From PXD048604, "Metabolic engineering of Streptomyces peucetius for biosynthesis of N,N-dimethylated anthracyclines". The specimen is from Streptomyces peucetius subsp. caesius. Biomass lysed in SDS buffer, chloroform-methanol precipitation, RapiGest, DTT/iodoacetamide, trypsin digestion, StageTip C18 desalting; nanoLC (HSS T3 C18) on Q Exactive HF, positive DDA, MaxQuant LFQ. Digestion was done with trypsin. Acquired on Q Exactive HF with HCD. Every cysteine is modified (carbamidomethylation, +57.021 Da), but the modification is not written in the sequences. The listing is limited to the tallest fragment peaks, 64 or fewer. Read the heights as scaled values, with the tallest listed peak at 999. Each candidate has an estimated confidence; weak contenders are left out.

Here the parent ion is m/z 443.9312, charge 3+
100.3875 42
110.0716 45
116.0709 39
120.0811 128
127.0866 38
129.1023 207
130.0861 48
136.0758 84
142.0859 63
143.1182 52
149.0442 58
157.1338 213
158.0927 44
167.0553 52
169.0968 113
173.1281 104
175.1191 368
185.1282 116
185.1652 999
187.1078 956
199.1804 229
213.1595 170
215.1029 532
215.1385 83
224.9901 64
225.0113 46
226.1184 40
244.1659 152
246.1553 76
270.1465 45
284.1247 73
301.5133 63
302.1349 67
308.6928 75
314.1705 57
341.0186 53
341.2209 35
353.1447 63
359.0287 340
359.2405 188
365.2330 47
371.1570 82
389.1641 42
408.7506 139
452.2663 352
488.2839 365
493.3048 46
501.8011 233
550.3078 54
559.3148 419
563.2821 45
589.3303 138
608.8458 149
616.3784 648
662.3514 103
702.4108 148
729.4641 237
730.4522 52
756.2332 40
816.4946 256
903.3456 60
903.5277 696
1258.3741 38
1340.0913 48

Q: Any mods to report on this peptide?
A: No modifications to list.

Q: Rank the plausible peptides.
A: IVDVSSIKELAR
P(correct): 0.99

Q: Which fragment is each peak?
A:
157.1338 internal LA-CO
158.0927 y1-NH3
169.0968 internal VS-H2O
175.1191 y1
185.1282 internal LA
185.1652 a2
187.1078 internal VS
213.1595 b2
215.1029 internal VD
246.1553 y2
284.1247 internal DVS-H2O
302.1349 internal DVS
308.6928 y5 2+
314.1705 internal VDV
359.2405 y3
365.2330 y6 2+
389.1641 internal DVSS
408.7506 y7 2+
452.2663 y8 2+
488.2839 y4
501.8011 y9 2+
550.3078 y10-H2O 2+
559.3148 y10 2+
608.8458 y11 2+
616.3784 y5
729.4641 y6
816.4946 y7
903.5277 y8

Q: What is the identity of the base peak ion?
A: m/z 185.1652 corresponds to a2, i.e. the first 2 residues (IV), charge 1+, minus CO.

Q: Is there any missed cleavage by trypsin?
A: Yes; the enzyme missed 1, after K8.

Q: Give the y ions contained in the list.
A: y1, y2, y3, y4, y5, y6, y7, y8, y9, y10 and y11.

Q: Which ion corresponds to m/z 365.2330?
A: m/z 365.2330, ion y6 2+, the last 6 residues (IKELAR), charge 2+.